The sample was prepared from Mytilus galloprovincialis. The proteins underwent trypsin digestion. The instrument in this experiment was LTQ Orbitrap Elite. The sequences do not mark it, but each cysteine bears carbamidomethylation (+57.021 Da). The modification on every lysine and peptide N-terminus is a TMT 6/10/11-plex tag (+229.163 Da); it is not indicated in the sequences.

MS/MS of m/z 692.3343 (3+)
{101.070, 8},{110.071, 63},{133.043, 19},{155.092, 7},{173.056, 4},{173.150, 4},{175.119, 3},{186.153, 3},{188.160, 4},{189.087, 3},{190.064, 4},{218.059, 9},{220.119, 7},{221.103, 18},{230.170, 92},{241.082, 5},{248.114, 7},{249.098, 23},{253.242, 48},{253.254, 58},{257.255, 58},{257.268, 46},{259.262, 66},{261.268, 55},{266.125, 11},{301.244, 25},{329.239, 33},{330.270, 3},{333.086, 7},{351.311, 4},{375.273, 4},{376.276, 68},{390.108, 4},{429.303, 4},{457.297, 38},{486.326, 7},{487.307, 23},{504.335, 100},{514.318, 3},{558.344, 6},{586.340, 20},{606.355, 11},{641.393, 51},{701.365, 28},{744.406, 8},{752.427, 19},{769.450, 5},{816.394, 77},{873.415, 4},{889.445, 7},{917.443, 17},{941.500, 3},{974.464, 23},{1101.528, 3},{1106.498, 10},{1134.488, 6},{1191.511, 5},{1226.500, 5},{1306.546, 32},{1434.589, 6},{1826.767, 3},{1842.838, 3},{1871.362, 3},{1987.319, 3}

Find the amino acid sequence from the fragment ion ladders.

The precursor at m/z 692.3343 with charge 3+ has a neutral mass of 2073.981 Da.

y series, C-terminal end first, starting from the mass of water plus a proton (19.018):
y1 376.276: +357.258 = K(+229.16)
y2 504.335: +128.059 = Q
y3 641.393: +137.058 = H
y4 769.450: +128.057 = Q
y6 941.500: +172.050 = a mass that would fit D + G
y7 1101.528: +160.028 = C(+57.02)
Beyond the last y ion, up to the whole peptide (MH+): 973.46 = an unread stretch

The b ladder begins at 1.007 (a proton) and is read from the N-terminus:
b1 329.239: +328.232 = V with the terminal +229.16
b2 457.297: +128.058 = Q
b3 586.340: +129.043 = E
b4 701.365: +115.025 = D
b5 816.394: +115.029 = D
b6 917.443: +101.049 = T
b7 974.464: +57.021 = G
b8 1134.488: +160.024 = C(+57.02)
b9 1191.511: +57.023 = G
b10 1306.546: +115.035 = D
b11 1434.589: +128.043 = Q
What remains between the final b ion and the whole peptide (MH+, less water)? 622.39 = an unread stretch

Match = VQEDDTGCGDQHQK, mass (calc.) = 2073.979 Da.

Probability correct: 0.99
What each peak is:
Imm-Q: 101.070
Imm-H: 110.071
Imm-C(cam): 133.043
GD internal: 173.056
GC-CO internal: 190.064
GC internal: 218.059
tag ion: 230.170
QH internal: 266.125
a1: 301.244
b1: 329.239
CGD internal: 333.086
y1: 376.276
GCGD internal: 390.108
a2: 429.303
b2: 457.297
y2-H2O: 486.326
y2-NH3: 487.307
y2: 504.335
a3: 558.344
b3: 586.340
y3: 641.393
b4: 701.365
y4-NH3: 752.427
y4: 769.450
b5: 816.394
a6: 889.445
b6: 917.443
y6: 941.500
b7: 974.464
y7: 1101.528
a8: 1106.498
b8: 1134.488
b9: 1191.511
b10: 1306.546
b11: 1434.589